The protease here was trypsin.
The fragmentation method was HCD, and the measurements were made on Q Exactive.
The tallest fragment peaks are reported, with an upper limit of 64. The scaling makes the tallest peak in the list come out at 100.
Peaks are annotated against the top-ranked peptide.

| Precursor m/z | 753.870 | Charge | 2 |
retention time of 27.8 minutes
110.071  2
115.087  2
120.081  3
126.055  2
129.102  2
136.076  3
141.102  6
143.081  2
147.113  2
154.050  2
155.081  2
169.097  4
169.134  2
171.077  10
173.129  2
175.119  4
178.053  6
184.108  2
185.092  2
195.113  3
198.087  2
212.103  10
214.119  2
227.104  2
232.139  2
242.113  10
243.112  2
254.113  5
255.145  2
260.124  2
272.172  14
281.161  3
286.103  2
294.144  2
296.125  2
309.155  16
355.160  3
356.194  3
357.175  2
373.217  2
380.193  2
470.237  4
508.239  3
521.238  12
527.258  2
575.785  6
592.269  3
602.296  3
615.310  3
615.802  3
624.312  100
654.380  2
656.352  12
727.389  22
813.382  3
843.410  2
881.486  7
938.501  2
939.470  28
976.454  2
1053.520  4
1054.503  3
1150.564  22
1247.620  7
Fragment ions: y11++ 624.312 | y8+ 939.470 | y10+ 1150.564 | y6+ 727.389 | PPN internal 309.155 | y2+ 272.172 | PPNPD internal 521.238 | y5+ 656.352 | b2-H2O+ 171.077 | b3-H2O+ 242.113 | PN internal 212.103 | y11+ 1247.620 | y10++ 575.785 | AP-CO internal 141.102 | y1+ 175.119 | AP internal 169.097 | y8++ 470.237 | y9+ 1053.520 | y11-NH3++ 615.802 | PPNPDA internal 592.269 | y3-NH3+ 356.194 | y11-H2O++ 615.310 | PP internal 195.113 | y2-NH3+ 255.145 | y9++ 527.258 | b4+ 357.175 | y3+ 373.217 | APPN internal 380.193 | PN-CO internal 184.108 | b3+ 260.124
Top candidate: STAPPNPDAPWTPR
Conf.: almost certain
Mods: none; Formula: C67H99N19O21; Backbone bonds with an ion: 9 of 13; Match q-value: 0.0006; Precursor neutral mass: 1505.725 Da; Specificity: one end was not made by the enzyme; Order not shown by the fragments: S1-A3, P7-D8, P10-W11